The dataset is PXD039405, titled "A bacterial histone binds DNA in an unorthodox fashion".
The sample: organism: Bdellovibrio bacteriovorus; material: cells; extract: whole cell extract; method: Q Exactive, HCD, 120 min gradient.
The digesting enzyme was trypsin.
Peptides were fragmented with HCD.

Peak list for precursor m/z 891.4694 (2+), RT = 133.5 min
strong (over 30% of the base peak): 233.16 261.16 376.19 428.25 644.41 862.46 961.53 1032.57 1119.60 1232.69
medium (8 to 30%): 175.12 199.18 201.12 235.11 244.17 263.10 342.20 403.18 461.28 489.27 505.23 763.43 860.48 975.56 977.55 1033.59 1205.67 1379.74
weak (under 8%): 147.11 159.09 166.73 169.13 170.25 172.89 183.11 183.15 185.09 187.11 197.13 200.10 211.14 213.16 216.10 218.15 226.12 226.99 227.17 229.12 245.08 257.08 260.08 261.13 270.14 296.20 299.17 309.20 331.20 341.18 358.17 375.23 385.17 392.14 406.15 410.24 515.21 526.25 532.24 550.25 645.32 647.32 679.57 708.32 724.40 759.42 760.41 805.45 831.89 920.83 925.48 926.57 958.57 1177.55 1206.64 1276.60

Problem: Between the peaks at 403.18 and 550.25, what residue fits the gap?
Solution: The gap amounts to 147.07; the matching residue is phenylalanine (F) at residue mass 147.07.

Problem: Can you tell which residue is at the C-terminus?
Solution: Arginine (R).

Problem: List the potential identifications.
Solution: SSLDFLSATTN(+0.98)GLVLSR [highly likely]

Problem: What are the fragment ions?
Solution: 175.12 y1 | 375.23 y3 | 644.41 y6 | 860.48 y8 | 961.53 y9 | 1032.57 y10 | 1119.60 y11 | 1232.69 y12 | 1379.74 y13 | 403.18 b4 | 550.25 b5 | 270.14 b3-H2O | 385.17 b4-H2O | 532.24 b5-H2O | 645.32 b6-H2O | 1177.55 b12-H2O | 376.19 int LDF | 489.27 int LDFL